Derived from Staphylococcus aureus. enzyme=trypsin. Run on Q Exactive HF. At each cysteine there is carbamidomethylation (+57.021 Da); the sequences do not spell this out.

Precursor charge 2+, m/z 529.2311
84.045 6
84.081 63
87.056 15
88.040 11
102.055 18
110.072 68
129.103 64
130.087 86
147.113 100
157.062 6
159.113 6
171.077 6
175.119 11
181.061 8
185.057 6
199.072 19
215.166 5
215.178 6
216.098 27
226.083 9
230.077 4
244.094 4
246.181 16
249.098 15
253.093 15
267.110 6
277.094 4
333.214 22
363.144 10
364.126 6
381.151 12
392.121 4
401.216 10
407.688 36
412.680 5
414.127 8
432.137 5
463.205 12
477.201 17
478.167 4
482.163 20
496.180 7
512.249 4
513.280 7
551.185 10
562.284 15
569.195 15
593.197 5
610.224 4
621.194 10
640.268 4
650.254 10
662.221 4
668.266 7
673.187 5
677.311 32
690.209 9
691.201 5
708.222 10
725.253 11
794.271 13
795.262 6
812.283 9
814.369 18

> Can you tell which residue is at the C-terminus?
K = lysine.

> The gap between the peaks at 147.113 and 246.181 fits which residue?
The match is valine (V): gap 99.068, residue mass 99.068.

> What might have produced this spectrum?
NEHDNDSVK - 0.99

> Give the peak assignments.
84.045 Imm-E-H2O, 84.081 Imm-K-NH3, 87.056 a1, 88.040 Imm-D, 102.055 Imm-E, 110.072 Imm-H, 129.103 y1-H2O, 130.087 y1-NH3, 147.113 y1, 216.098 a2, 226.083 b2-H2O, 230.077 int(DN), 244.094 b2, 246.181 y2, 249.098 int(EH-H2O), 253.093 int(HD), 267.110 int(EH), 333.214 y3, 363.144 b3-H2O, 364.126 b3-NH3, 381.151 b3, 407.688 y7 2+, 432.137 int(DNDS), 463.205 y8-H2O 2+, 478.167 b4-H2O, 482.163 int(HDND), 496.180 b4, 562.284 y5, 593.197 b5-NH3, 610.224 b5, 677.311 y6, 708.222 b6-NH3, 725.253 b6, 794.271 b7-H2O, 795.262 b7-NH3, 812.283 b7, 814.369 y7